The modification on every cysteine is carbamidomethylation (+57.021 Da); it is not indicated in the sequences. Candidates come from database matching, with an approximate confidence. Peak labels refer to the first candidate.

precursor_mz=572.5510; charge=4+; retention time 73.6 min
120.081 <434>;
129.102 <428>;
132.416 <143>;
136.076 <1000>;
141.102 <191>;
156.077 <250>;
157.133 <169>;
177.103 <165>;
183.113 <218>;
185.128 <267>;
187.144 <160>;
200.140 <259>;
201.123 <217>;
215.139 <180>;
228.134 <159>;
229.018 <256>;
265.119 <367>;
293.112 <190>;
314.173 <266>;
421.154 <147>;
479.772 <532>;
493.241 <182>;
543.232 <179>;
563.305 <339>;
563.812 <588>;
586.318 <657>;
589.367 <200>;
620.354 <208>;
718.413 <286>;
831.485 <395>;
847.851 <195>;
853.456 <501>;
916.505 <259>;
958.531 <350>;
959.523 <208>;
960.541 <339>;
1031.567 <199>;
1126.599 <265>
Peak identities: y5 at 586.318, y8 at 958.531, y8++ at 479.772, y10++ at 563.812, y11++ at 620.354, b4 at 543.232, y1-H2O at 129.102, y13-H2O++ at 718.413, imm F at 120.081, imm Y at 136.076
Plausible peptides:
1) QHYNYQTILPAPFKPLNDK 0.90
Mods: none | Elemental formula: C107H159N27O29 | Theoretical neutral mass: 2286.1797 Da | Precursor error: -2.1 ppm | Matched intensity: 41% | Bond coverage: 5 of 18 | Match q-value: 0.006 | Source protein: Myocardin-related transcription factor B (MRTFB, Q9ULH7) | Taxon: Homo sapiens | Order not fixed by the main ion series: Q1-N4, Y5-I8, P10-A11, P12-K14, P15-K19
Looks chimeric with: IAELESLTLR [z=2] - b2 at 185.128, b3 at 314.173, y5 at 589.367, y7 at 831.485, y9 at 1031.567

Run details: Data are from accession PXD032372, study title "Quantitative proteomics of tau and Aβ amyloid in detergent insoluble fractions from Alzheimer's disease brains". The biological source of the sample is Homo sapiens. Recorded for this sample: material: frontal cortex; clinical group: Alzheimer's disease. The digestion used trypsin. Spectra were recorded on Orbitrap Eclipse using HCD fragmentation.